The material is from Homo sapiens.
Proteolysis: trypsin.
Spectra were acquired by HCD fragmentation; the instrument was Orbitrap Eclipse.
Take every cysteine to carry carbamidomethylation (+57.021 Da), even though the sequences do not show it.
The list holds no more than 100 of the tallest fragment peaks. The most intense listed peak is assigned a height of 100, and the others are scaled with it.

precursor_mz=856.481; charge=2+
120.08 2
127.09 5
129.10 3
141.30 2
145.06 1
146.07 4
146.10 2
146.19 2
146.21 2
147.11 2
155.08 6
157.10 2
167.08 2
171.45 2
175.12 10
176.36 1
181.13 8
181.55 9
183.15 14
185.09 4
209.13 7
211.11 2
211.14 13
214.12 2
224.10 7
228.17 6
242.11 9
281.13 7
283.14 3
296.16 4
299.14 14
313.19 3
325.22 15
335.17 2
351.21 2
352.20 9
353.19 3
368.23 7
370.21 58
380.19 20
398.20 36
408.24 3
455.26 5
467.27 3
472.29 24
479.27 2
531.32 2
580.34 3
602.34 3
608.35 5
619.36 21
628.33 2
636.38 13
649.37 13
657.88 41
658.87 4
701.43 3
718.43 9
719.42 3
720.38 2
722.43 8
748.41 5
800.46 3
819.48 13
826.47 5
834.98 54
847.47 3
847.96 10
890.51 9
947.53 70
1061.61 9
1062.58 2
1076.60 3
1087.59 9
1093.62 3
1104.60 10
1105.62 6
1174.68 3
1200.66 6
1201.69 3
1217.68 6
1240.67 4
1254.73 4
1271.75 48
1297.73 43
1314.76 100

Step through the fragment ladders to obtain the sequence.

A precursor at m/z 856.481 with charge 2+ means a neutral mass of 1710.947 Da.

y series, read from the C-terminus, beginning at water plus a proton (19.018):
y1 175.12: +156.10 = R
y(n) 472.29: +297.17 = unidentified residues
y(n) 619.36: +147.07 = F
y(n) 718.43: +99.07 = V
y(n) 819.48: +101.05 = T
y(n) 890.51: +71.03 = A
y(n) 947.53: +57.02 = G
y(n) 1104.60: +157.07 = R(+0.98)
y(n) 1217.68: +113.08 = L/I
Taking the last y ion from MH+ leaves 494.27 = unidentified residues

b ions read from the N-terminal end; the starting point is a proton (1.007):
b2 155.08: +154.07 = maybe G + P; order not shown
b3 242.11: +87.03 = S
b4 299.14: +57.03 = G
b5 398.20: +99.06 = V
b7 608.35: +210.15 = maybe L/I + P; order not shown
b(n) 1240.67: +632.32 = unidentified residues

From b 398.20, y 1217.68 and the neutral mass: 97.08 = P

Putting the steps together: (154.07 Da)SGVPLR(+0.98)GATVF(297.17 Da)R. This is not a full sequence. Leu and Ile weigh the same, so both are written L.

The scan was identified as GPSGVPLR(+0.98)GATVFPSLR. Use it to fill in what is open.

154.07 Da is GP, whose residues add up to 154.074.
297.17 Da is PSL, whose residues add up to 297.169.
Total: 1710.942 Da calculated, 1710.947 Da from the precursor.

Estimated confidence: 90%
Matched peaks:
ion	m/z
Imm-F	120.08
a2	127.09
internal GV-CO	129.10
internal SG	145.06
b2	155.08
internal GV	157.10
y1	175.12
internal PL-CO	183.15
internal PS	185.09
internal PL	211.14
a3	214.12
b3-H2O	224.10
b3	242.11
b4-H2O	281.13
b4	299.14
internal PLR(+0.98)	368.23
a5	370.21
b5-H2O	380.19
b5	398.20
y4-NH3	455.26
y4	472.29
y5-NH3	602.34
b7	608.35
y5	619.36
y12-NH3 2+	649.37
y12 2+	657.88
y6	718.43
b8-NH3	748.41
y7	819.48
precursor-H2O 2+	847.47
precursor-NH3 2+	847.96
y8	890.51
y9	947.53
y10-NH3	1087.59
y10	1104.60
y11-NH3	1200.66
y11	1217.68
b13	1240.67
y12-NH3	1297.73
y12	1314.76